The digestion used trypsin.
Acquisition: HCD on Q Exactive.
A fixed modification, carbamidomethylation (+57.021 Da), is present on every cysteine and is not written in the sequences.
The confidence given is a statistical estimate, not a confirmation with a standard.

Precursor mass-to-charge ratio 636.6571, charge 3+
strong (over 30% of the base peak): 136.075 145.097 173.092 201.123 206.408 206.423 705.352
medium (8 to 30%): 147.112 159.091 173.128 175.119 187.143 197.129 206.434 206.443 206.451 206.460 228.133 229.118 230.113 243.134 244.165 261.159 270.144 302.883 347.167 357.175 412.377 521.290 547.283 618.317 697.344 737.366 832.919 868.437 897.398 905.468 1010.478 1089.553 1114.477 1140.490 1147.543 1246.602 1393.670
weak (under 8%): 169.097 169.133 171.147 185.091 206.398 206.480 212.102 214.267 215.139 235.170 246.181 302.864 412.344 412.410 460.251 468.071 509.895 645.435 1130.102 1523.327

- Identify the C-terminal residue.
  Lysine (K).

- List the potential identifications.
  TAAGTLFVHLCSESSTVK
Est. probability: 99%

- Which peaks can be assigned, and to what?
  145.097 = a2, 147.112 = y1, 173.092 = b2, 212.102 = int(AGT-18), 230.113 = int(AGT), 246.181 = y2, 521.290 = y5, 697.344 = y12^2, 737.366 = y7, 832.919 = y15^2, 868.437 = y16^2, 897.398 = y8, 1010.478 = y9, 1147.543 = y10, 1246.602 = y11, 1393.670 = y12

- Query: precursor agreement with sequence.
  The theoretical m/z is 636.6559, which gives an error of +1.9 ppm.

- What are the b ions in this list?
  b2.